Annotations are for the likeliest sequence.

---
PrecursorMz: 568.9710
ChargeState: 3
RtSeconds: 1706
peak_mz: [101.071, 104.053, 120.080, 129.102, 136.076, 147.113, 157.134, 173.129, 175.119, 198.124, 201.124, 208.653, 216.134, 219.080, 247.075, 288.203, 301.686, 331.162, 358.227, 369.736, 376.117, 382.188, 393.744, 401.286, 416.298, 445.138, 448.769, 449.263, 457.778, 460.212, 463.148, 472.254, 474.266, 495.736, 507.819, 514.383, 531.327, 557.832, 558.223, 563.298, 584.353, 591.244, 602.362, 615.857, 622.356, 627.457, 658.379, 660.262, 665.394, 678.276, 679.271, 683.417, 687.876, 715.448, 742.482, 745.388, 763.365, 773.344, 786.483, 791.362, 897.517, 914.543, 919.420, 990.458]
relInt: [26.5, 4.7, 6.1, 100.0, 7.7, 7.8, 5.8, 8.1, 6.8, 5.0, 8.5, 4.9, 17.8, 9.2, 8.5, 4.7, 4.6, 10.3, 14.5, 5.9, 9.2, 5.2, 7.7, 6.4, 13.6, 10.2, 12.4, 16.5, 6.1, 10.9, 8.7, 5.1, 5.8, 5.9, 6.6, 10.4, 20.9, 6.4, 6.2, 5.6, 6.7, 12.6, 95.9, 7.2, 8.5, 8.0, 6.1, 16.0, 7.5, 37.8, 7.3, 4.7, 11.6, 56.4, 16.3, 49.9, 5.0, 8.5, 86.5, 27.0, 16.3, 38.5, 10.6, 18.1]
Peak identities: 147.113 is y1 | 416.298 is y3 | 208.653 is y3²⁺ | 531.327 is y4 | 602.362 is y5 | 301.686 is y5²⁺ | 715.448 is y6 | 358.227 is y6²⁺ | 786.483 is y7 | 393.744 is y7²⁺ | 914.543 is y8 | 457.778 is y8²⁺ | 557.832 is y10²⁺ | 622.356 is y11²⁺ | 687.876 is y12²⁺ | 745.388 is y13²⁺ | 216.134 is b2 | 331.162 is b3 | 591.244 is b5 | 678.276 is b6 | 791.362 is b7 | 919.420 is b8 | 460.212 is b8²⁺ | 990.458 is b9 | 495.736 is b9²⁺ | 129.102 is y1-H2O | 584.353 is y5-H2O | 897.517 is y8-NH3 | 448.769 is y8-H2O²⁺ | 449.263 is y8-NH3²⁺ | 198.124 is b2-H2O | 660.262 is b6-H2O | 773.344 is b7-H2O | 763.365 is a7 | 563.298 is parent-NH3³⁺ | 173.129 is int SI-CO | 201.124 is int SI | 219.080 is int DM-CO | 247.075 is int DM | 376.117 is int DME | 463.148 is int DMES | 101.071 is imm. Q | 104.053 is imm. M
Suggested sequence: SKDMESIQAIADRIK
Posterior probability: 99%
Alternatives: none
PTMs: none
Calculated monoisotopic mass: 1703.8876 Da
Precursor mass error: +2.1 ppm
Explained intensity: 85%
Protein's organism: Akkermansia muciniphila
Observed mass: 1703.891 Da

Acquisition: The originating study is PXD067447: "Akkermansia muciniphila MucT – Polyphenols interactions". Origin (species): Akkermansia muciniphila ATCC BAA-835. Sample conditions: strain: MucT (ATCC BAA-835); material: cells; medium: basal medium; treatment: vehicle control; time: 21 h. Protein cleavage by trypsin. For these measurements the instrument was Orbitrap Exploris 480 and fragmentation was done by HCD.